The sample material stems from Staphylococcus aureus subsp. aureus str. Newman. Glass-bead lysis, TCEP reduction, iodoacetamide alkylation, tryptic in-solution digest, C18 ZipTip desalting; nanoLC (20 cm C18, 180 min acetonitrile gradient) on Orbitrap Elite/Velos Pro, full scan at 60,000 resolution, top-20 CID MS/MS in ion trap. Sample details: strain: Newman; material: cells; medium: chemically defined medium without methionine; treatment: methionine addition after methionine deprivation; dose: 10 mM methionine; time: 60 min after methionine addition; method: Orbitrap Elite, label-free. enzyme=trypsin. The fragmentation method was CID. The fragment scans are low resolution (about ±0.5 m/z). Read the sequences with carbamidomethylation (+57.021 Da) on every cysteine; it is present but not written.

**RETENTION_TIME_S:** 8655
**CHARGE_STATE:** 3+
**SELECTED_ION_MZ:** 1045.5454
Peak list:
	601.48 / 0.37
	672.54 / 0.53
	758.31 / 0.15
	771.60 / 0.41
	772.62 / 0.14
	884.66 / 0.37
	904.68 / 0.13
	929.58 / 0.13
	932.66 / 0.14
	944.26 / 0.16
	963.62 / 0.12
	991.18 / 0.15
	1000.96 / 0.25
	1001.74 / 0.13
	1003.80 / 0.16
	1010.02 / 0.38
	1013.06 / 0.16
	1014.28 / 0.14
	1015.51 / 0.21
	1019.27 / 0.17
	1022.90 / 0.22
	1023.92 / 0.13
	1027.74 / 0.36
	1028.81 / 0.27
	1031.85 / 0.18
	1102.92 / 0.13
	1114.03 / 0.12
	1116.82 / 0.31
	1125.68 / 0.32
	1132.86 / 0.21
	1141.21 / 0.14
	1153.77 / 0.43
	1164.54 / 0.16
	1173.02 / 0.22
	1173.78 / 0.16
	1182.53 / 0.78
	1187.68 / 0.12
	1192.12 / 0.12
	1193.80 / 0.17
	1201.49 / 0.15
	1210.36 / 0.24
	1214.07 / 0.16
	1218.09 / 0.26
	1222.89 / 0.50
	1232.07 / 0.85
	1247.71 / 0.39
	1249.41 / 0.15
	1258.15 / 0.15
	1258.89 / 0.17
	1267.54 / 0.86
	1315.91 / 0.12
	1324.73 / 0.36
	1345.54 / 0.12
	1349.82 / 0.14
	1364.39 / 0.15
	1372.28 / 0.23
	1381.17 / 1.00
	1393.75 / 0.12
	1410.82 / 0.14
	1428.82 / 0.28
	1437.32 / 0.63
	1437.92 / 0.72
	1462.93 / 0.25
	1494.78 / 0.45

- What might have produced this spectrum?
    VIDFANEHDLPVLSSSYDTFLVANIINK - 0.85
  another sequence or form - 0.15

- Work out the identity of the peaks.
  - 601.48: y5
- 672.54: y6
- 771.60: y7
- 772.62: y7 13C
- 884.66: y8
- 991.18: y18++
- 1031.85: y9
- 1132.86: y10
- 1182.53: b21++
- 1232.07: b22++
- 1247.71: y11
- 1258.89: b23-H2O++
- 1267.54: b23++
- 1315.91: b24-H2O++
- 1324.73: b24++
- 1372.28: b25-H2O++
- 1381.17: b25++
- 1410.82: y12
- 1428.82: b26-H2O++
- 1437.92: b26++
- 1494.78: b27++

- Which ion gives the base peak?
  The peak at m/z 1381.17 is assigned to b25++, which represents the first 25 residues (VIDFANEHDLPVLSSSYDTFLVANI), charge 2+.

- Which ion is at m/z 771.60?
  It is y7 at m/z 771.60: the last 7 residues (VANIINK), charge 1+.